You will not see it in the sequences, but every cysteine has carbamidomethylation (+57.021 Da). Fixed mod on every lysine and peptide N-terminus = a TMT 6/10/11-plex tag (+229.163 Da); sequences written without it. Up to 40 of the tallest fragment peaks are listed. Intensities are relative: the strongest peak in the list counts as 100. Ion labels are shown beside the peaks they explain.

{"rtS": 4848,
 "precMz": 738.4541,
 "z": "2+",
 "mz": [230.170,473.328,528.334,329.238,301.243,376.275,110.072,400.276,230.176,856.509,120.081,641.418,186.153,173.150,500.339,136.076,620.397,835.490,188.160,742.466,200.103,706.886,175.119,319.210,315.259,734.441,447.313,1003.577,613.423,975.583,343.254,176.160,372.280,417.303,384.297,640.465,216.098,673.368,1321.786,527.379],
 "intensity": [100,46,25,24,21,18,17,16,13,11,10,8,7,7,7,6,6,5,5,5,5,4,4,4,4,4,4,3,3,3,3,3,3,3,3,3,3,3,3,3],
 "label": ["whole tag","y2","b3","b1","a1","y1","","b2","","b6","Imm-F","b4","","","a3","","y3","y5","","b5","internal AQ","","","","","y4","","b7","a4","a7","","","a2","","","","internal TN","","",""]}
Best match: VAQLTNFPK - 0.99
Modified residues: only the fixed ones
Theoretical neutral mass: 1474.8913 Da
Mass error: +1.6 ppm
Matched intensity: 77%
Organism: Homo sapiens
Observed mass: 1474.894 Da
Order taken from the database: none

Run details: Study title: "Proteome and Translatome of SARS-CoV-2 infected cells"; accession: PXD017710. In terms of species, the sample is from Homo sapiens. Recorded for this sample: run type: fraction series; material: cells; fraction: 7. enzyme=trypsin. Peptides were fragmented with HCD and the spectra were recorded on Q Exactive HF.